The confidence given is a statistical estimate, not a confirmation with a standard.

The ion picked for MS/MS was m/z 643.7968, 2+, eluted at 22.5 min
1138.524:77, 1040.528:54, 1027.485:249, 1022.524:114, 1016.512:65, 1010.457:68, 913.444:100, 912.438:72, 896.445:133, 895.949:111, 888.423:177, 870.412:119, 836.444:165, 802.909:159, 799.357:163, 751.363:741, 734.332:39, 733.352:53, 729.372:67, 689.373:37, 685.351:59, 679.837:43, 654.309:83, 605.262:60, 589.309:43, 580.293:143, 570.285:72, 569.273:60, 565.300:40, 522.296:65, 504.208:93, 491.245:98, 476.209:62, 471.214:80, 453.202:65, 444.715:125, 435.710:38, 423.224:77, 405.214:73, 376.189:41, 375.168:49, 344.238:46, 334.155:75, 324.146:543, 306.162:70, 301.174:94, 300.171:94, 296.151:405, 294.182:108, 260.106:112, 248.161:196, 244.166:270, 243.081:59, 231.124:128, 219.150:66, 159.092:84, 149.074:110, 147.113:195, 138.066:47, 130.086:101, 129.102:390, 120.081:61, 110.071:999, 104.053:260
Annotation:
147.113 y1
294.182 y2
423.224 y3
522.296 y4
685.351 y5
913.444 y7
1027.485 y8
260.106 b2
129.102 y1-H2O
130.086 y1-NH3
405.214 y3-H2O
1010.457 y8-NH3
1138.524 y9-NH3
569.273 y9-H2O 2+
243.081 b2-NH3
104.053 immonium M
120.081 immonium F
Best candidate: MQNNNYVEFK
Conf.: firm
Runners-up: nothing close
PTMs: none | Calculated monoisotopic mass: 1285.5761 Da | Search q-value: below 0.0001 | Source protein: Hypothetical membrane spanning protein (Celly_0208, F0RGL8) | Protein positions: 1-10
Likely also present: HWFVNDLKHPYNETK, charge 3, m/z 643.32; its peaks: y2 248.161, b2 324.146, b3 471.214, y4 491.245, b4 570.285, y5 654.309, y6 751.363, b6 799.357, y7 888.423, b7 912.438, y8 1016.512, b8 1040.528

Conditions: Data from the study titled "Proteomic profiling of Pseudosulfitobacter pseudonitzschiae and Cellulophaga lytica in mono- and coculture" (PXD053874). Species listed for the study: Cellulophaga lytica and Pseudosulfitobacter pseudonitzschiae. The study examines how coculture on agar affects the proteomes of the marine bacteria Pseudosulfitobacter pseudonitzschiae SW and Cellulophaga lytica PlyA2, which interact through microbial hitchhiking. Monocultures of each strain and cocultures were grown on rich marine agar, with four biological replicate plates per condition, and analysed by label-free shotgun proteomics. Sample conditions: material: cells from agar colonies; medium: RMAR agar (1.2% agar). Proteins were cut into peptides with trypsin. Spectra were recorded on Orbitrap Exploris 480 using HCD fragmentation.